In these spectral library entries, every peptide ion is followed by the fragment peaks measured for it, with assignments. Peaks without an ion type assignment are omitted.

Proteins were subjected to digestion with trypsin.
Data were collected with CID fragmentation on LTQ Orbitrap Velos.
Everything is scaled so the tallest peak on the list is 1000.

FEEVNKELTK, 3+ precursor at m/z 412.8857
120.080: 55 (immonium F) / 147.113: 75 (y1) / 229.117: 70 (int. EV) / 249.123: 374 (a2) / 277.118: 374 (b2) /
358.202: 129 (y6-NH3++) / 361.244: 59 (y3) / 365.674: 35 (b6-NH3++) / 366.715: 50 (y6++) / 471.765: 306 (y8-H2O++) /
480.771: 1000 (y8++) / 490.287: 51 (y4) / 536.286: 159 (y9-H2O++) / 545.293: 669 (y9++)
Confidence in the match: very high, 98%